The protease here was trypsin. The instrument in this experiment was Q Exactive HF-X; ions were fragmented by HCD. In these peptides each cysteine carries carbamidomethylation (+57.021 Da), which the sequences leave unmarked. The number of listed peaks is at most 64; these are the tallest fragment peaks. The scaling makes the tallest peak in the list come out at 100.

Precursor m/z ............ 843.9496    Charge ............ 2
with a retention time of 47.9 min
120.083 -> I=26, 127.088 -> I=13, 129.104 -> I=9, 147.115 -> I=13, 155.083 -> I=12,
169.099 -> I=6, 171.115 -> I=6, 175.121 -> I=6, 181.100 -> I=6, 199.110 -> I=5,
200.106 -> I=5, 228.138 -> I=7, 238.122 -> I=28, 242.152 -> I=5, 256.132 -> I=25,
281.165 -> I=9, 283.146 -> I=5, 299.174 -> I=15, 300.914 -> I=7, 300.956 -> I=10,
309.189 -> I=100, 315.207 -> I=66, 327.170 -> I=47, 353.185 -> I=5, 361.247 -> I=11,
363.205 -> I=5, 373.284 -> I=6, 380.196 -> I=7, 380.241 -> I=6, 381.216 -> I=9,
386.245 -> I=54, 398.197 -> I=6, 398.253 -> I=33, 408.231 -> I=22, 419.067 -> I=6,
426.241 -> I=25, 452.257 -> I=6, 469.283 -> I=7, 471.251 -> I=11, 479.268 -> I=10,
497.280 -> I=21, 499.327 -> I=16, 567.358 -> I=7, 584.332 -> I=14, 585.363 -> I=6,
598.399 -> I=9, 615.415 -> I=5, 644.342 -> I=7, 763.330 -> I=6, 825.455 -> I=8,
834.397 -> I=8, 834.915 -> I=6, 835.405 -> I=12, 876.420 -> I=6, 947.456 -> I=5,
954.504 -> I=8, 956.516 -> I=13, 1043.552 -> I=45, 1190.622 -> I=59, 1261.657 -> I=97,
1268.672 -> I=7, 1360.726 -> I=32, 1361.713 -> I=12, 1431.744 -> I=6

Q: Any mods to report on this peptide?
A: No, none.

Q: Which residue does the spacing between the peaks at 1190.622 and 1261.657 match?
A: Between the peaks lies a gap of 71.035, matching alanine (A), for which the residue mass is 71.037.

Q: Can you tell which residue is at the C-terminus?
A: Residue: lysine (K).

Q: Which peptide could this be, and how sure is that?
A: {"GPTAVAFSNEDVIAPAK": "99%"}

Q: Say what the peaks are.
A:
- imm. F, 120.08
- a2, 127.09
- y1-H2O, 129.10
- y1, 147.12
- b2, 155.08
- internal AP, 169.10
- internal AV, 171.12
- internal PT-H2O, 181.10
- internal PT, 199.11
- a3, 228.14
- b3-H2O, 238.12
- internal AVA, 242.15
- b3, 256.13
- a4, 299.17
- y3, 315.21
- b4, 327.17
- y4, 386.25
- b5-H2O, 408.23
- b5, 426.24
- a6, 469.28
- b6-H2O, 479.27
- b6, 497.28
- y5, 499.33
- y6, 598.40
- b7, 644.34
- y9, 956.52
- y10, 1043.55
- y11, 1190.62
- y12, 1261.66
- y13, 1360.73